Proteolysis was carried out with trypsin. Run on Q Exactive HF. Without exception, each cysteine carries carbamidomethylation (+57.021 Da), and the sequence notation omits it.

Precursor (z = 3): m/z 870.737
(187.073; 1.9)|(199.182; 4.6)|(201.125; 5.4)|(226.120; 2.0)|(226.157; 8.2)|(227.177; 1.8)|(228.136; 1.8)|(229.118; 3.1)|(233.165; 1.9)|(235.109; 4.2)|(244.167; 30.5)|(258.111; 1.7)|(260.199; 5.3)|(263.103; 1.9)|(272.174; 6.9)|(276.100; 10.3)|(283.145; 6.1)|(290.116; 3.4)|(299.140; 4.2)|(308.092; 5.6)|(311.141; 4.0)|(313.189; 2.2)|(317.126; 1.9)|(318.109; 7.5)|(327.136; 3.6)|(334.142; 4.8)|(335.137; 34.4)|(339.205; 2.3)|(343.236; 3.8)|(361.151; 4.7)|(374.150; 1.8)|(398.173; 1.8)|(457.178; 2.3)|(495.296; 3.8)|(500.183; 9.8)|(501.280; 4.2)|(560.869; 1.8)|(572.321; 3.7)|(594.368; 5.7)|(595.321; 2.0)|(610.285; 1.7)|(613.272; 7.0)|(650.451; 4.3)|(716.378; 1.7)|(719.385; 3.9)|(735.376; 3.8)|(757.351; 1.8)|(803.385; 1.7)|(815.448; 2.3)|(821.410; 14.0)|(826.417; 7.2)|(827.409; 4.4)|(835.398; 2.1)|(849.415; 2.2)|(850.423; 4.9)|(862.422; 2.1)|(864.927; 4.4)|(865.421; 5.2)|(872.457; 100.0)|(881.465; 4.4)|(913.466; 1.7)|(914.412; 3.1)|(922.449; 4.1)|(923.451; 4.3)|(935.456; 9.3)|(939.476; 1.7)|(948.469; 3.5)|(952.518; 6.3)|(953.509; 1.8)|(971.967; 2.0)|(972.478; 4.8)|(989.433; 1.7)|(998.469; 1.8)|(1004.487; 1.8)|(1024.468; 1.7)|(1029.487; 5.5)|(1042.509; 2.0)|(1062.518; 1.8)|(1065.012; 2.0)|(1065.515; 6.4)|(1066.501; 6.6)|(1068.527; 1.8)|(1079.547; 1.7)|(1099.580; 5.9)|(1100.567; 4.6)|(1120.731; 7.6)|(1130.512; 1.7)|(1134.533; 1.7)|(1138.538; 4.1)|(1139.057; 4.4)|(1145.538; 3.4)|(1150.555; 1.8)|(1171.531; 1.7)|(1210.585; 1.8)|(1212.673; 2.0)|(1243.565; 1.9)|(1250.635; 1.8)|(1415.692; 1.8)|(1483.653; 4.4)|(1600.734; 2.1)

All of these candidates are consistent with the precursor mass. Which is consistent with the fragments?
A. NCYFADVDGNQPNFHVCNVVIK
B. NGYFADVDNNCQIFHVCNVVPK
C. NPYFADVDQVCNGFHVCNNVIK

Answer: B (NGYFADVDNNCQIFHVCNVVPK). Compare the matched b and y ions: 1 for A, 14 for B and 1 for C.

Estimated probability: 0.99
Peak identities: [(335.137, "b3"), (244.167, "y2"), (226.157, "y2-18"), (318.109, "b3-17"), (952.518, "y8"), (1099.580, "y9"), (1029.487, "y17^2"), (334.142, "internal FAD"), (864.927, "y14^2"), (1138.538, "y19^2"), (922.449, "y15^2"), (343.236, "y3"), (815.448, "y7"), (313.189, "internal NVV"), (1212.673, "y10"), (971.967, "y16^2"), (1065.012, "y18^2"), (317.126, "b3-18"), (374.150, "internal VCN"), (716.378, "y6")]